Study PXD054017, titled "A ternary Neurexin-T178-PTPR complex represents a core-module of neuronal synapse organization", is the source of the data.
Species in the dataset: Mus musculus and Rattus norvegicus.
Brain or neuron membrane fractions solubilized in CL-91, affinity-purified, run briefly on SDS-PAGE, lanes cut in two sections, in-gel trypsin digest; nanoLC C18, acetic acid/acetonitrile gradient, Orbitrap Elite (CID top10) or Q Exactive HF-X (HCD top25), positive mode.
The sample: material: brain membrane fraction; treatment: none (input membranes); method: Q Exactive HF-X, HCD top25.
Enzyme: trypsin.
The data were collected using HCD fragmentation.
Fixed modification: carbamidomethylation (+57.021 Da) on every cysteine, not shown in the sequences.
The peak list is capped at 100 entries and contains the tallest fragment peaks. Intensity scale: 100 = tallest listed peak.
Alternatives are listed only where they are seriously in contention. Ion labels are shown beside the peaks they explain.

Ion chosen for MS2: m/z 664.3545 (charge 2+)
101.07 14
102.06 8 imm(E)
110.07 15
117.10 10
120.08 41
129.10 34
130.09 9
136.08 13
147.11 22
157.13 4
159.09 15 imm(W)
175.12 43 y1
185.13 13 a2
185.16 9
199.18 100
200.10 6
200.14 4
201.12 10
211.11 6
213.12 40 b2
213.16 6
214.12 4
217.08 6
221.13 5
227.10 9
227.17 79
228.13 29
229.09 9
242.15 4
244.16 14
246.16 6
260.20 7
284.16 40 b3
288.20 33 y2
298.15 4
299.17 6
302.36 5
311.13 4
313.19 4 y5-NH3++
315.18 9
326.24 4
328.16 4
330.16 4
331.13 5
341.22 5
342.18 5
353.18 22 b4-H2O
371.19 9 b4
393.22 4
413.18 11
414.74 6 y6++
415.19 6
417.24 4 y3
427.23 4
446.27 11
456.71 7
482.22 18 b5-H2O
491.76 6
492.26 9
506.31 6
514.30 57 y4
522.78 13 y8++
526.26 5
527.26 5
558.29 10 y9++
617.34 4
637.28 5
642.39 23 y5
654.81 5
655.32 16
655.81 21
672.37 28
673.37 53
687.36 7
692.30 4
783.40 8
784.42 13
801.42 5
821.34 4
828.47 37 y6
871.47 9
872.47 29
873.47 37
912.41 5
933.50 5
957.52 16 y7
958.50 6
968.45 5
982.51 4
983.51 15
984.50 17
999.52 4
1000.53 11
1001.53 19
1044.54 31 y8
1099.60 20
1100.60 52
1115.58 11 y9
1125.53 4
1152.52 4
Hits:
1. [Formyl]-ALASEWKPEIR, probability 0.80
2. something unlisted, probability 0.20